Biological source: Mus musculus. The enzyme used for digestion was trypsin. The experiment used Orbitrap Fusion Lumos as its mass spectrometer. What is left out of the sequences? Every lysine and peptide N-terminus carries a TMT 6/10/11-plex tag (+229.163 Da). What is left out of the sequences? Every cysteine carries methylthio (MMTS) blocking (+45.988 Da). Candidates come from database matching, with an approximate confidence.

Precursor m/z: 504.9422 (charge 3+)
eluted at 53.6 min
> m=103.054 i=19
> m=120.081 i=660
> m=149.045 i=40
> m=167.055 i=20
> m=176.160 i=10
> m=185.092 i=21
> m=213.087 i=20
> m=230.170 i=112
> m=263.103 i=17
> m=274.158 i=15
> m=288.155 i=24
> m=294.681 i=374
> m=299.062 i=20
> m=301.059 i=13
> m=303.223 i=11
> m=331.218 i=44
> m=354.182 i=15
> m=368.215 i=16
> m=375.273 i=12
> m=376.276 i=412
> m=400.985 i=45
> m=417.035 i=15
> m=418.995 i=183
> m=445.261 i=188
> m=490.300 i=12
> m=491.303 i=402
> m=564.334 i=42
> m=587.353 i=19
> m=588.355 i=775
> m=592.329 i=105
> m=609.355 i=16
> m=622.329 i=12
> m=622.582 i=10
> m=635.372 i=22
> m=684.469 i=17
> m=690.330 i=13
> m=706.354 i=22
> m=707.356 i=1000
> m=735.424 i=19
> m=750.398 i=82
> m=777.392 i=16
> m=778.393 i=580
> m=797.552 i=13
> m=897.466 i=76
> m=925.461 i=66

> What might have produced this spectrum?
1. TNFDAFPDK: confident

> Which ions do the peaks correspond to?
376.276 y1, 491.303 y2, 588.355 y3, 294.681 y3++, 735.424 y4, 368.215 y4++, 331.218 b1, 445.261 b2, 592.329 b3, 707.356 b4, 778.393 b5, 925.461 b6, 690.330 b4-NH3, 303.223 a1, 564.334 a3, 750.398 a5, 897.466 a6, 185.092 PD-CO internal, 213.087 PD internal, 263.103 FD internal, 120.081 immonium F, 230.170 intact tag

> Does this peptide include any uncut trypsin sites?
No missed sites.

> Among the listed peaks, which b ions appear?
b1, b2, b3, b4, b5 and b6.

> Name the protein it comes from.
Glycogen phosphorylase, muscle form (Pygm, Q9WUB3), residues 325 to 333 (not unique: other genes encoding it, 1).